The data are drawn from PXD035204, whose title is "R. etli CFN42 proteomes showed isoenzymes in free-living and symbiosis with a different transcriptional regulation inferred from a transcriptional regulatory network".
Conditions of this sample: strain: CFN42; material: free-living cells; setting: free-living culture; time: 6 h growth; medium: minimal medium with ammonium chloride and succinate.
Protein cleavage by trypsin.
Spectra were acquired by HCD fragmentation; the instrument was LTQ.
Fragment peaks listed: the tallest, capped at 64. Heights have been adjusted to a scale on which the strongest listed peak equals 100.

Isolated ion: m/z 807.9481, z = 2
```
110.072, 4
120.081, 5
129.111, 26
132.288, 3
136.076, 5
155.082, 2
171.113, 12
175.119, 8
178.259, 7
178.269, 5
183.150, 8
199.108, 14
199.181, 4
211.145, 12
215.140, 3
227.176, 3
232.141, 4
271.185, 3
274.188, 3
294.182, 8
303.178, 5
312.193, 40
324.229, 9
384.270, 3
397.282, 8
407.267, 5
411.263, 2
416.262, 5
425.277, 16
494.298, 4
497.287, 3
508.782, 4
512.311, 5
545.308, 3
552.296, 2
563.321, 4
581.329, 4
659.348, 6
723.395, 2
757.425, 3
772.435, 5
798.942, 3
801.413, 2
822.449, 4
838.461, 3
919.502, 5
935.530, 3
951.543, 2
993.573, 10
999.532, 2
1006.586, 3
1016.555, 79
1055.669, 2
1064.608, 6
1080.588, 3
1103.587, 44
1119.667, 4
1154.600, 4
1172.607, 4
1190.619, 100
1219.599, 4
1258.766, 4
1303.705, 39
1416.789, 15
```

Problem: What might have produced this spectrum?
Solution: TPLLSSPFLNEIAGR (99%)

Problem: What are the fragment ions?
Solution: 120.081: imm F, 171.113: a2, 175.119: y1, 183.150: int PL-CO, 199.108: b2, 199.181: int LL-CO, 211.145: int PL, 227.176: int LL, 232.141: y2, 294.182: b3-H2O, 303.178: y3, 312.193: b3, 324.229: int PLL, 397.282: a4, 407.267: b4-H2O, 411.263: int PLLS, 416.262: y4, 425.277: b4, 494.298: b5-H2O, 508.782: y9++, 512.311: b5, 545.308: y5, 552.296: y10++, 581.329: b6-H2O, 659.348: y6, 757.425: y14++, 772.435: y7, 798.942: precursor-H2O++, 919.502: y8, 999.532: y9-NH3, 1016.555: y9, 1103.587: y10, 1172.607: y11-H2O, 1190.619: y11, 1303.705: y12, 1416.789: y13

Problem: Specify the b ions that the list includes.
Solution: b2, b3, b4 and b5.

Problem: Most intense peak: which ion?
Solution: Ion y11 is the peak at m/z 1190.619: the last 11 residues (SSPFLNEIAGR), charge 1+.

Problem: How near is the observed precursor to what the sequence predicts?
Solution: By calculation the m/z is 807.9461, which means an error of +2.4 ppm.

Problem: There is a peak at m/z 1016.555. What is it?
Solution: m/z 1016.555, ion y9, the last 9 residues (PFLNEIAGR), charge 1+.